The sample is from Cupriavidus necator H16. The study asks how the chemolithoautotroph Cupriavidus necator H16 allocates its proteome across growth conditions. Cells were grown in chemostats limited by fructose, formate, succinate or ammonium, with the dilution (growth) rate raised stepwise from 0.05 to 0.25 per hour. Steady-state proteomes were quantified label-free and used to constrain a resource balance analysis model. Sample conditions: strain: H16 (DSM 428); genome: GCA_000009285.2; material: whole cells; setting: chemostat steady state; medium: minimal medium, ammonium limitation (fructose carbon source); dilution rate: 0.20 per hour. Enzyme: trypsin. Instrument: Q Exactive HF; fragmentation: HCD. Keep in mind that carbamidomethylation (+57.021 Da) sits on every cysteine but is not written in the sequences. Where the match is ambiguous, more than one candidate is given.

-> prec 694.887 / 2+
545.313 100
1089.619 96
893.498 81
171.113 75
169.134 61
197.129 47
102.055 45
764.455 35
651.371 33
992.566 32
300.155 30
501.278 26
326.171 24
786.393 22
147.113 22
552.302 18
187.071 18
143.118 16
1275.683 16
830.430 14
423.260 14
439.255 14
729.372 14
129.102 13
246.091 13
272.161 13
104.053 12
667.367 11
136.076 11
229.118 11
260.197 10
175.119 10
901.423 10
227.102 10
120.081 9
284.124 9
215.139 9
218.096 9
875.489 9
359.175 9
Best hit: LGEPVEIVEYLK
Probability: 0.99
Monoisotopic mass: 1387.7599 Da
Explained intensity: 85%
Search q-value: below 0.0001
Source protein: Arsenate reductase (arsC2, Q0K5S8)
Organism: Cupriavidus necator
Order taken from the database: none
Annotated peaks: [(147.11, "y1"), (260.20, "y2"), (423.26, "y3"), (552.30, "y4"), (651.37, "y5"), (764.46, "y6"), (893.50, "y7"), (992.57, "y8"), (1089.62, "y9"), (545.31, "y9^2"), (1275.68, "y11"), (171.11, "b2"), (300.16, "b3"), (129.10, "y1-H2O"), (875.49, "y7-H2O"), (143.12, "a2"), (272.16, "a3"), (169.13, "int(PV-CO)"), (187.07, "int(GE)"), (197.13, "int(PV)"), (227.10, "int(EP)"), (229.12, "int(VE)"), (284.12, "int(GEP)"), (326.17, "int(EPV)"), (439.26, "int(PVEI)"), (667.37, "int(PVEIVE)"), (102.06, "immonium E"), (136.08, "immonium Y")]
Probable co-eluting peptide: NMITGAAQMDGAILVCSAADGPMPQTR (4+), giving y1 175.12, b2 246.09, b3 359.18, y4 501.28, y6 729.37, y7 786.39, y8 901.42